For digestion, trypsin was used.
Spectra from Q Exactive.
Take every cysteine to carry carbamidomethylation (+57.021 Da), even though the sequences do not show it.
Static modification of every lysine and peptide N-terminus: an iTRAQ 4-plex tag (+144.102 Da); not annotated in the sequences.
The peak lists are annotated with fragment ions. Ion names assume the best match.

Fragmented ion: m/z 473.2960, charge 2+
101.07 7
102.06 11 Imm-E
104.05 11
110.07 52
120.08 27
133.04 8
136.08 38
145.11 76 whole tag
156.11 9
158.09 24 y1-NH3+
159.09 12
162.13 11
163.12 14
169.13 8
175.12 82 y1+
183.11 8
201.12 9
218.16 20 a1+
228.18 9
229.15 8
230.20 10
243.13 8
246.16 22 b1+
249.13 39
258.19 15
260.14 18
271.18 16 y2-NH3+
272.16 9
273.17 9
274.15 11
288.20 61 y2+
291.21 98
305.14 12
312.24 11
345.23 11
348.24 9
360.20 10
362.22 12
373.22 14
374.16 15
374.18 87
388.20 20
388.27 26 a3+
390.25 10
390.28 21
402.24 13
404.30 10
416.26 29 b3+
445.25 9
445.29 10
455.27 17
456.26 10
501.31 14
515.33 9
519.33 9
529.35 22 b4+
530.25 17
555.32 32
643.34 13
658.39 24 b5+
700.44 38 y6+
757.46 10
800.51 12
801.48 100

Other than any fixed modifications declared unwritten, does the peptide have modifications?
The answer is no.

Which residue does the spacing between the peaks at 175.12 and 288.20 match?
Between the peaks lies a gap of 113.08, matching leucine or isoleucine (L/I), for which the residue mass is 113.08.

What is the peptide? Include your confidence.
TGLLELR, probability 95%

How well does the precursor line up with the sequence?
Compared with the calculated m/z (473.2961), the error amounts to -0.2 ppm.

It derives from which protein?
Alpha-1-syntrophin (Snta1, Q61234), residues 10 to 16.